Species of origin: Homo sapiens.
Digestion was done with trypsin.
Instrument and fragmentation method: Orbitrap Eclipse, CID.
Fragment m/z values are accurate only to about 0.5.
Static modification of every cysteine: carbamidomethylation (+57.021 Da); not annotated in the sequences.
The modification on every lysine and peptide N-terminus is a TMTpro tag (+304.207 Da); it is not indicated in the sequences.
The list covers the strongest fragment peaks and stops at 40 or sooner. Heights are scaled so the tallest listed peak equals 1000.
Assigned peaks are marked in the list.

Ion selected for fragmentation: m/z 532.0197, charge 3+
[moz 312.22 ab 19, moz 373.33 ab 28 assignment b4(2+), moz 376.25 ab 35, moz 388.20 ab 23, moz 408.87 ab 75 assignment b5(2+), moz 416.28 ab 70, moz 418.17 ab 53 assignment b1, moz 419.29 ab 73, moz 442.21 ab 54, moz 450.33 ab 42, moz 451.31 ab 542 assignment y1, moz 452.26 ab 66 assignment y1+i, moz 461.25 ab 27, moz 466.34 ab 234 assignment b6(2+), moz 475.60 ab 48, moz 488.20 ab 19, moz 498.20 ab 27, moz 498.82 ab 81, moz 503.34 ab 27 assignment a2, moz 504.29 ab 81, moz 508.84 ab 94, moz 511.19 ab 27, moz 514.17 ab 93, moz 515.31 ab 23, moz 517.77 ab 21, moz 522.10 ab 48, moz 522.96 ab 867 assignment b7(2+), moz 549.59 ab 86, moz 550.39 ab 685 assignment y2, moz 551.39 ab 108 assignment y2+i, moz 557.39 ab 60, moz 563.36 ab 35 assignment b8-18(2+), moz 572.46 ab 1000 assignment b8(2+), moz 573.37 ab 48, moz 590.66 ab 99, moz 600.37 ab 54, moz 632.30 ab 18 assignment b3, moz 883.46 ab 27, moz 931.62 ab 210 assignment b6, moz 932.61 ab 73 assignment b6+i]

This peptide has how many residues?
Peptide length = 9 residues.

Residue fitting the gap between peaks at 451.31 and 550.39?
Measured gap 99.08 versus residue mass 99.07: a match to valine (V).

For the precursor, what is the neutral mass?
The value is 1593.037 Da, the product of (m/z − 1.00728) and 3.

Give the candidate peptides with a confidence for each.
IITLADIVK [99%]